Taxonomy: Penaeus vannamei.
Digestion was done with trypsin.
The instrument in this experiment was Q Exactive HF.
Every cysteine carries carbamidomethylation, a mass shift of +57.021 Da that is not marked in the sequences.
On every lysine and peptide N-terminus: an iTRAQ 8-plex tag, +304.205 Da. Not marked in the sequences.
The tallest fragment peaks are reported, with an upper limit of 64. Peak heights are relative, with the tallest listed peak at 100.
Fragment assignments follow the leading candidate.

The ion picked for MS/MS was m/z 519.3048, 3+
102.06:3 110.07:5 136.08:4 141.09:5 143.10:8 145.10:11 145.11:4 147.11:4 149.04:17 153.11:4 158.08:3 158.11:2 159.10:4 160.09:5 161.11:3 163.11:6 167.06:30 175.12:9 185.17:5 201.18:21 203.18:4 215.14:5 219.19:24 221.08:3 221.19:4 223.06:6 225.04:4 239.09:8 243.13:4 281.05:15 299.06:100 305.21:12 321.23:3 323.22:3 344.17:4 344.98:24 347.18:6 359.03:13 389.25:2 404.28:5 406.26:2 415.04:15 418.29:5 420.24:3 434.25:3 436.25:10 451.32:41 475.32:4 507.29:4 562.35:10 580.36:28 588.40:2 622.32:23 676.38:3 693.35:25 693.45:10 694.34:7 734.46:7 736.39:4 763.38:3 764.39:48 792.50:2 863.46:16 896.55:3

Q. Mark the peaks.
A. y(1) +K at 451.32 | y(2) +E at 580.36 | b(1) +M at 436.25 | b(2) +A at 507.29 | b(3) +D at 622.32 | b(4) +A at 693.35 | b(5) +A at 764.39 | b(6) +V at 863.46 | y(2)-H2O at 562.35 | a(5) at 736.39 | E immonium at 102.06

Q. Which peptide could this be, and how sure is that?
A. MADAAVIEK (confidence 99%)

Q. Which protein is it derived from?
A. Arginine kinase Lit v 2 (B0FRF9), residues 1 to 9 (other genes whose proteins hold it: 2).

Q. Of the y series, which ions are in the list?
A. y1 and y2.

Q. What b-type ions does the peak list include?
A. b1, b2, b3, b4, b5 and b6.

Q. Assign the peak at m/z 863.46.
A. Identity of m/z 863.46: b(6) - the first 6 residues (MADAAV), charge 1+.